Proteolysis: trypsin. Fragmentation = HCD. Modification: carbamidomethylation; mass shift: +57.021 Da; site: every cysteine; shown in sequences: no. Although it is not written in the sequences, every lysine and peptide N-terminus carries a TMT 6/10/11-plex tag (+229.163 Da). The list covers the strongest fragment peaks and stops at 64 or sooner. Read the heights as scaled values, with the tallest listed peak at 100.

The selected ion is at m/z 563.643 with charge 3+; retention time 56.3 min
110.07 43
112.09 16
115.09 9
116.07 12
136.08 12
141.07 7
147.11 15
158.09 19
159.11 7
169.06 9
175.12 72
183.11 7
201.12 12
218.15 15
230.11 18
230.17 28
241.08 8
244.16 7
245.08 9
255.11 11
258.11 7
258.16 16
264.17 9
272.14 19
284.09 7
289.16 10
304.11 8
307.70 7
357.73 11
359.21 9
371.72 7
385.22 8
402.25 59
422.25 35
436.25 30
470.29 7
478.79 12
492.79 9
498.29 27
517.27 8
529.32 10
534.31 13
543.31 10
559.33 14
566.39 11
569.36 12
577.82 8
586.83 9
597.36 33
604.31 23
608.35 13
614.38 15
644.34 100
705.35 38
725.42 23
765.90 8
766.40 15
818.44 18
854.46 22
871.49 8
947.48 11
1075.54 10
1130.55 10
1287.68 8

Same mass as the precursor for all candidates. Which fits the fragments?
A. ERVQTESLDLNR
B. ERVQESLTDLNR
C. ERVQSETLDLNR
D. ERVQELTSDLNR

ERVQELTSDLNR, labeled D. The b and y ions that match come to 15 for A, 17 for B, 14 for C and 21 for D.

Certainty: 99%
Fragment matches: 112.09: immonium R-NH3, 158.09: y1-NH3, 175.12: y1, 230.11: int QE-CO, 230.17: whole tag, 258.11: int QE, 258.16: b2²⁺, 272.14: y2-NH3, 289.16: y2, 304.11: int TSD, 307.70: b3²⁺, 359.21: b1, 371.72: b4²⁺, 385.22: y3-NH3, 402.25: y3, 436.25: b5²⁺, 492.79: b6²⁺, 498.29: b2-NH3, 517.27: y4, 534.31: b7-H2O²⁺, 543.31: b7²⁺, 577.82: b8-H2O²⁺, 586.83: b8²⁺, 597.36: b3-NH3, 604.31: y5, 614.38: b3, 644.34: b9²⁺, 705.35: y6, 725.42: b4-NH3, 818.44: y7, 854.46: b5-NH3, 871.49: b5, 947.48: y8, 1075.54: y9, 1287.68: b9